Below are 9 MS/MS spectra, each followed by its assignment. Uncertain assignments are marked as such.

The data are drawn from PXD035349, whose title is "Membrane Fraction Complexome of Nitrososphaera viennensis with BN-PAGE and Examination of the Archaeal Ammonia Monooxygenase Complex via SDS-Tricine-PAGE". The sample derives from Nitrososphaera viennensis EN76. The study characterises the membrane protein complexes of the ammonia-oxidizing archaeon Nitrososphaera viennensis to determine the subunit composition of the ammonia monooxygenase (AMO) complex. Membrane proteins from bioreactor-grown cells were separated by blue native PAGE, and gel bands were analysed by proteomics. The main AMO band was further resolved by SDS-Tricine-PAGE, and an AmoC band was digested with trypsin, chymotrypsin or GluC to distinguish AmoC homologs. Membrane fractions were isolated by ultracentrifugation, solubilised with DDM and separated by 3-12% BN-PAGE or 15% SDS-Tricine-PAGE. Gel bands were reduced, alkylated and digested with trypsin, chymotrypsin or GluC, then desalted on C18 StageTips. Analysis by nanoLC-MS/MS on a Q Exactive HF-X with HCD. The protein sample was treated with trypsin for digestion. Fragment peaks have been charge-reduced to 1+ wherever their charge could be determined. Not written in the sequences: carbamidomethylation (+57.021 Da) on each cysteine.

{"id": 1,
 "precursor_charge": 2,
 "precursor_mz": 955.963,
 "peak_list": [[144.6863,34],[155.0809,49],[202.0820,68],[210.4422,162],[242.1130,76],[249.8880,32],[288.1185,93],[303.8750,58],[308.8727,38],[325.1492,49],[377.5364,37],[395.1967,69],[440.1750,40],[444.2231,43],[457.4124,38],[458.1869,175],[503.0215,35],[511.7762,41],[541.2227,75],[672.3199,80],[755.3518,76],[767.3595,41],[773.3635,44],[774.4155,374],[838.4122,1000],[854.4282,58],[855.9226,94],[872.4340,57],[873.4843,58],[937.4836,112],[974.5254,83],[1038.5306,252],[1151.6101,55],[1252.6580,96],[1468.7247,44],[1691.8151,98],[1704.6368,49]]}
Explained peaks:
395.1967 → y3 +M[+15.9949]TK
838.4122 → y7
937.4836 → y8 +V
1038.5306 → y9 +T
1151.6101 → y10 +I
1252.6580 → y11 +T
1468.7247 → y13 +TD
202.0820 → b2 +SN
774.4155 → y7-CH4SO
873.4843 → y8-CH4SO
974.5254 → y9-CH4SO
1691.8151 → y16-H2O
155.0809 → internal-PG
242.1130 → internal-PGS
444.2231 → internal-PAFQ
458.1869 → internal-PGSTD
Interpretation: SNPGSTDTITVPAFQM[+15.9949]TK
Assignment confidence: probable, 90%
Theoretical neutral mass: 1909.9091 Da | Cleavages seen: 8 of 17 | Organism: Nitrososphaera viennensis

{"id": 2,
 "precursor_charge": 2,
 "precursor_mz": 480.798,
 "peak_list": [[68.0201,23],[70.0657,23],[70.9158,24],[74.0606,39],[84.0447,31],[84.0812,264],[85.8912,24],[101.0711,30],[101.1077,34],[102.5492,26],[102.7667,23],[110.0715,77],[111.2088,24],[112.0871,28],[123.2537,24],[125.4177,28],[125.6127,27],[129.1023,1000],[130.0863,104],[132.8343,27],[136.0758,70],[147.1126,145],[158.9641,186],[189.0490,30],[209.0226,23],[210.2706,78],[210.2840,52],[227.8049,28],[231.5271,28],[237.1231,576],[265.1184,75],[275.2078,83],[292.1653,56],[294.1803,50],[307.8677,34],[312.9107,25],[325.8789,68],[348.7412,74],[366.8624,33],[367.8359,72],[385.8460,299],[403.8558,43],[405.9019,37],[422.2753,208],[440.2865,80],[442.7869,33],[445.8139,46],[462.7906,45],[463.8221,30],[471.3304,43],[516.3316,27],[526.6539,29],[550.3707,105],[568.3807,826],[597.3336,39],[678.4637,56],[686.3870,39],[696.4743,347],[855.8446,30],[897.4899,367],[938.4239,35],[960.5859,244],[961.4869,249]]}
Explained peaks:
147.1126 → y1 +K
275.2078 → y2 +K
471.3304 → y4 +PV
568.3807 → y5 +P
696.4743 → y6 +K
348.7412 → y6^2
265.1184 → b2 +TY
686.3870 → b6
129.1023 → y1-H2O
130.0863 → y1-NH3
74.0606 → a1
237.1231 → a2
960.5859 → parent
294.1803 → internal-PPV
422.2753 → internal-KPPV
70.0657 → imm. P
84.0812 → imm. K-NH3
101.1077 → imm. K
136.0758 → imm. Y
Interpretation: TYKPPVKK
Assignment confidence: confident, 99%
Theoretical neutral mass: 959.5804 Da | Cleavages seen: 5 of 7 | Organism: Nitrososphaera viennensis

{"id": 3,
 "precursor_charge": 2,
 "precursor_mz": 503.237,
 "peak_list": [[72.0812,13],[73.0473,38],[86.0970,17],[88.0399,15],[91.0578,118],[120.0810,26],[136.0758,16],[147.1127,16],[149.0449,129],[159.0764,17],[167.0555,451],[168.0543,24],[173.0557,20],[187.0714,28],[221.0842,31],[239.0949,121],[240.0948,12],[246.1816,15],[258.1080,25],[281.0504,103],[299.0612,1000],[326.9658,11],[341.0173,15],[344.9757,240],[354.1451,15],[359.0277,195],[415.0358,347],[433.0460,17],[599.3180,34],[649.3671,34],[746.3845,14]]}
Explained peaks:
147.1127 → y1 +K
246.1816 → y2 +V
599.3180 → y4 +YW[+3.9949]
746.3845 → y5 +F
173.0557 → b2 +DG
88.0399 → a1
72.0812 → imm. V
120.0810 → imm. F
136.0758 → imm. Y
Interpretation: DGSFYW[+3.9949]VK
Assignment confidence: possible, 40%
Alternative assignments: none of these [possible, 60%]

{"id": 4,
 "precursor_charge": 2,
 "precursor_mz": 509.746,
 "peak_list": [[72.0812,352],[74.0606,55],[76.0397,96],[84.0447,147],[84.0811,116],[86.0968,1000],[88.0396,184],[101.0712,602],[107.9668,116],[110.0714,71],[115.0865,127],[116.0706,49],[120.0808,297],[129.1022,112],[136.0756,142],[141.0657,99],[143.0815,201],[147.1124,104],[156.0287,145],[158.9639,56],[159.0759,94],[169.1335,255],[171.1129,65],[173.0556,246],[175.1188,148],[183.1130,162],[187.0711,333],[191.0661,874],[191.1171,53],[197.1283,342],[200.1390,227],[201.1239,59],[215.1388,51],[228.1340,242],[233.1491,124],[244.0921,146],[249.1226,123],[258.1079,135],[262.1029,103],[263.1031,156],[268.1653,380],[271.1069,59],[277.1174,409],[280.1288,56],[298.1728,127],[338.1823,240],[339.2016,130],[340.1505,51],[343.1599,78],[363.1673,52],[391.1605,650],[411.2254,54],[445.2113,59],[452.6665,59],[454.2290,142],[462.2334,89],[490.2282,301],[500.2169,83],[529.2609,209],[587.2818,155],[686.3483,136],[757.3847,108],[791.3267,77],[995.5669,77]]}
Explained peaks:
76.0397 → y1 +G
191.0661 → y2 +D
262.1029 → y3 +A
529.2609 → y6 +PVA
263.1031 → b2 +FD
391.1605 → b3 +Q
490.2282 → b4 +V
587.2818 → b5 +P
686.3483 → b6 +V
757.3847 → b7 +A
173.0556 → y2-H2O
244.0921 → y3-H2O
363.1673 → a3
462.2334 → a4
258.1079 → internal-AAD
268.1653 → internal-PVA
339.2016 → internal-PVAA
343.1599 → internal-DQV
454.2290 → internal-PVAAD
72.0812 → imm. V
84.0447 → imm. Q-NH3
88.0396 → imm. D
101.0712 → imm. Q
120.0808 → imm. F
Interpretation: FDQVPVAADG
Assignment confidence: confident, 99%
Theoretical neutral mass: 1017.4767 Da | Cleavages seen: 8 of 9 | Organism: Nitrososphaera viennensis

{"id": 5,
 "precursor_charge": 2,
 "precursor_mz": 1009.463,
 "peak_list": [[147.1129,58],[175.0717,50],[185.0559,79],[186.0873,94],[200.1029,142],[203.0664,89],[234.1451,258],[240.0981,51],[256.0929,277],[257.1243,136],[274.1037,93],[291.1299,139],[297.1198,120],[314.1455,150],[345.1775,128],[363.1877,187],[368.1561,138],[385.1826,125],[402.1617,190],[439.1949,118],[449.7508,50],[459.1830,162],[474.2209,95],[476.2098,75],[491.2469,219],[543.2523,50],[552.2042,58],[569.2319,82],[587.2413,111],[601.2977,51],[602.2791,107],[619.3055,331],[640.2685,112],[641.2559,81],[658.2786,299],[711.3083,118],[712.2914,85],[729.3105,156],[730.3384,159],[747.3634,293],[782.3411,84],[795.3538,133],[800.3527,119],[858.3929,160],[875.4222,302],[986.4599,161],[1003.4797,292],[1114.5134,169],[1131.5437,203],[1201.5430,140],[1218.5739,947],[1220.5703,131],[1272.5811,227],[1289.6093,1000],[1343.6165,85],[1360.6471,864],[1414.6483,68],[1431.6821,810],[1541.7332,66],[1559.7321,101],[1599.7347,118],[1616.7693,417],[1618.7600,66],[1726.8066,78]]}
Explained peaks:
147.1129 → y1 +K
234.1451 → y2 +S
363.1877 → y3 +E
491.2469 → y4 +Q
619.3055 → y5 +Q
747.3634 → y6 +Q
875.4222 → y7 +Q
1003.4797 → y8 +Q
1131.5437 → y9 +Q
1218.5739 → y10 +S
1289.6093 → y11 +A
1360.6471 → y12 +A
1431.6821 → y13 +A
1559.7321 → y14 +Q
1616.7693 → y15 +G
203.0664 → b2 +DS
274.1037 → b3 +A
402.1617 → b4 +Q
459.1830 → b5 +G
587.2413 → b6 +Q
658.2786 → b7 +A
729.3105 → b8 +A
800.3527 → b9 +A
345.1775 → y3-H2O
474.2209 → y4-NH3
601.2977 → y5-H2O
602.2791 → y5-NH3
730.3384 → y6-NH3
858.3929 → y7-NH3
986.4599 → y8-NH3
1114.5134 → y9-NH3
1201.5430 → y10-NH3
1272.5811 → y11-NH3
1343.6165 → y12-NH3
1414.6483 → y13-NH3
1541.7332 → y14-H2O
1599.7347 → y15-NH3
1726.8066 → y16-H2O
185.0559 → b2-H2O
256.0929 → b3-H2O
569.2319 → b6-H2O
640.2685 → b7-H2O
641.2559 → b7-NH3
711.3083 → b8-H2O
712.2914 → b8-NH3
782.3411 → b9-H2O
175.0717 → a2
186.0873 → internal-QG
200.1029 → internal-AQ
257.1243 → internal-QQ
314.1455 → internal-QGQ
385.1826 → internal-QQQ
Interpretation: DSAQGQAAASQQQQQQESK
Assignment confidence: confident, 99%
Theoretical neutral mass: 2016.9097 Da | Cleavages seen: 17 of 18 | Organism: Nitrososphaera viennensis

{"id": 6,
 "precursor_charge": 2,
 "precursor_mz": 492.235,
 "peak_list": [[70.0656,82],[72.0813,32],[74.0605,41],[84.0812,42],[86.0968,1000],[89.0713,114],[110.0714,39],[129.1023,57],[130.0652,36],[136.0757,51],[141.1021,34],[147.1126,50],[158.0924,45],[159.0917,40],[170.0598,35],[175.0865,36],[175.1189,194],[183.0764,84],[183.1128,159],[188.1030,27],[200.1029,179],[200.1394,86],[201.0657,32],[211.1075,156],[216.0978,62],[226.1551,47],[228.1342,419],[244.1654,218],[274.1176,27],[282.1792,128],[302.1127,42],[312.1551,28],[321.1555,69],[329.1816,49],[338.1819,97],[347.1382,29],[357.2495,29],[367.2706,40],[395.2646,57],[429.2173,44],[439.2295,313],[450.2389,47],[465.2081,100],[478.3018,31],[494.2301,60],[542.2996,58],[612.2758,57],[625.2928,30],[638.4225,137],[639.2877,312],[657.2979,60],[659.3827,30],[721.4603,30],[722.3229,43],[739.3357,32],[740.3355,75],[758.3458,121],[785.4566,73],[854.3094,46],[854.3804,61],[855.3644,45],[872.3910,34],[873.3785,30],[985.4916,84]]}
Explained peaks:
147.1126 → y1 +K
740.3355 → y6
855.3644 → y7 +D
494.2301 → b4
722.3229 → b6 +EV
129.1023 → y1-H2O
72.0813 → imm. V
84.0812 → imm. K-NH3
86.0968 → imm. L/I
Interpretation: KDLDEVDK with a sodium ion in place of a proton (+21.982 Da); the site is not settled
Assignment confidence: possible, 45%
Alternative assignments: none of these [possible, 55%]

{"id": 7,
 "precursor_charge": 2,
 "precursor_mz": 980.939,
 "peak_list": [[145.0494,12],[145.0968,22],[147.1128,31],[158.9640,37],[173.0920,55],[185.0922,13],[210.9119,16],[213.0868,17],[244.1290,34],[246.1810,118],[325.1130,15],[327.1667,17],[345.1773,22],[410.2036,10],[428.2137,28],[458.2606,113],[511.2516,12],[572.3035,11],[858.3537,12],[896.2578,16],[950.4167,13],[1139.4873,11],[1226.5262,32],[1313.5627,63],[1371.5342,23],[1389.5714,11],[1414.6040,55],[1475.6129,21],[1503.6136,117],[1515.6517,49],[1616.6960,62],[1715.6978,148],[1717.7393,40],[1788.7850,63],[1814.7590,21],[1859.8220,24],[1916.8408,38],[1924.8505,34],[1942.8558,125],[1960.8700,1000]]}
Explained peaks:
147.1128 → y1 +K
246.1810 → y2 +V
458.2606 → y4 +PD
572.3035 → y5 +N
1139.4873 → y11
1226.5262 → y12 +S
1313.5627 → y13 +S
1414.6040 → y14 +T
1515.6517 → y15 +T
1616.6960 → y16 +T
1717.7393 → y17 +T
1788.7850 → y18 +A
1859.8220 → y19 +A
173.0920 → b2 +TA
244.1290 → b3 +A
345.1773 → b4 +T
1389.5714 → b15
1503.6136 → b16 +N
1715.6978 → b18 +PD
1814.7590 → b19 +V
327.1667 → b4-H2O
428.2137 → b5-H2O
145.0968 → a2
1475.6129 → a16
1960.8700 → parent
185.0922 → internal-PD-CO
213.0868 → internal-PD
Interpretation: TAATTTTSSGAENSSNPDVK, carrying a sodium ion in place of a proton (+21.982 Da) at an undetermined site
Assignment confidence: probable, 90%
Organism: Nitrososphaera viennensis

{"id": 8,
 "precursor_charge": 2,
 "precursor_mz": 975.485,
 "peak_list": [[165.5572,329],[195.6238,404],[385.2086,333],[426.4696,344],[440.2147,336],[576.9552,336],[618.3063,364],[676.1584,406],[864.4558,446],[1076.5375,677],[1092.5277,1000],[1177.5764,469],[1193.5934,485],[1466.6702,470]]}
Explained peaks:
864.4558 → y8
1076.5375 → y10 +PD
1177.5764 → y11 +T
1466.6702 → y13 +SW[+15.9949]
385.2086 → internal-DVGL
Interpretation: VDVGLSW[+15.9949]TPDAPGTYTVR
Assignment confidence: unlikely, 35%
Alternative assignments: none of these [likely, 65%]

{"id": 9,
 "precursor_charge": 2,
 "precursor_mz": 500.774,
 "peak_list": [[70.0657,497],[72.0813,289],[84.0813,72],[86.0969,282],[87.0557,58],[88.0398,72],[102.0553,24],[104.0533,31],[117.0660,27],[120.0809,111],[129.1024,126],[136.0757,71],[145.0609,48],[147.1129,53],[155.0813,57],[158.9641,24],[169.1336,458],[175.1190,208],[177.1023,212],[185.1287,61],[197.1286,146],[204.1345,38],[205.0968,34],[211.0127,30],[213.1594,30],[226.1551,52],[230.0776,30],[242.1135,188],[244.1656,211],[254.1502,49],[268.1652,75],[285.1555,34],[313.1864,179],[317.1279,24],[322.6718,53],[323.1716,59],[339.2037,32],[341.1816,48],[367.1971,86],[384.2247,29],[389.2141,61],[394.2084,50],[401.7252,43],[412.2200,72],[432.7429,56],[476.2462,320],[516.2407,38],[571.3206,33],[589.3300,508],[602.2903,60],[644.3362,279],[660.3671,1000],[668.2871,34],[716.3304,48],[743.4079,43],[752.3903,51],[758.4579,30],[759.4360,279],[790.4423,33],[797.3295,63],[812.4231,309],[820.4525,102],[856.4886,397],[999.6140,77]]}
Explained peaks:
175.1190 → y1 +R
389.2141 → y3 +VD
476.2462 → y4 +S
589.3300 → y5 +L
660.3671 → y6 +A
759.4360 → y7 +V
856.4886 → y8 +P
145.0609 → b2 +SG
242.1135 → b3 +P
341.1816 → b4 +V
412.2200 → b5 +A
571.3206 → y5-H2O
323.1716 → b4-H2O
394.2084 → b5-H2O
117.0660 → a2
313.1864 → a4
384.2247 → a5
155.0813 → internal-GP
169.1336 → internal-PV-CO
185.1287 → internal-AL
197.1286 → internal-PV
254.1502 → internal-GPV
268.1652 → internal-PVA
70.0657 → imm. P
72.0813 → imm. V
86.0969 → imm. L/I
88.0398 → imm. D
Interpretation: SGPVALSVDR
Assignment confidence: confident, 99%
Theoretical neutral mass: 999.5349 Da | Cleavages seen: 7 of 9 | Organism: Nitrososphaera viennensis